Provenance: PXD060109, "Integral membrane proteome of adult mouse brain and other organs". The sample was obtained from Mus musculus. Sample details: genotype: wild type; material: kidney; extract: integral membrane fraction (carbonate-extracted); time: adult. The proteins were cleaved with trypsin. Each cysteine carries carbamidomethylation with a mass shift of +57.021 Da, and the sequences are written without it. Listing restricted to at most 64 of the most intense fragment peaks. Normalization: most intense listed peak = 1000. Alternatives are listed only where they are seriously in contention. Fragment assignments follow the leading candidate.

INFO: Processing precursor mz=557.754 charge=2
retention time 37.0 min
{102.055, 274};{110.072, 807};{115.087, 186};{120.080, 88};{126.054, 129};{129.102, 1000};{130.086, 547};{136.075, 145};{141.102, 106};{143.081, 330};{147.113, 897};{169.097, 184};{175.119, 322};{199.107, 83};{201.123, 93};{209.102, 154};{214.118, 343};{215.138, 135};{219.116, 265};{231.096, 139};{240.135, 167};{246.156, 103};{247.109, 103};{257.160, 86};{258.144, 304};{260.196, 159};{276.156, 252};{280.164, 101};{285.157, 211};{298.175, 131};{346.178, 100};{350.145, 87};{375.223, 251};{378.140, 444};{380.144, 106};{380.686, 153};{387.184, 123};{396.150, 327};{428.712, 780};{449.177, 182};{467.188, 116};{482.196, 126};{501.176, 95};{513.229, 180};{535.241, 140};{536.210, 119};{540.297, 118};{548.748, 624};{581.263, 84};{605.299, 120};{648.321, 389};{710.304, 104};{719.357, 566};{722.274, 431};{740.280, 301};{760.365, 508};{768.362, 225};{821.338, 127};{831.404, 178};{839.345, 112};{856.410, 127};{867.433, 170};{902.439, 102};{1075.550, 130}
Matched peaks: 102.055: a1+; 110.072: H immonium; 129.102: y1-H2O+; 130.086: y1-NH3+; 147.113: y1+; 209.102: internal HA; 231.096: a2+; 258.144: y2-H2O+; 276.156: y2+; 375.223: y3+; 378.140: b3-H2O+; 396.150: b3+; 428.712: y8++; 449.177: b4-H2O+; 467.188: b4+; 536.210: b5-H2O+; 548.748: precursor-H2O++; 648.321: y6+; 719.357: y7+; 722.274: b7-H2O+; 740.280: b7+; 821.338: b8-H2O+; 839.345: b8+; 856.410: y8+
Call: EEHASADVEK [99%]
PTMs: none; Theoretical neutral mass: 1113.4938 Da; Intensity explained: 59%; Bonds covered: 6 of 9; Taxon: Mus musculus; Observed mass: 1113.493 Da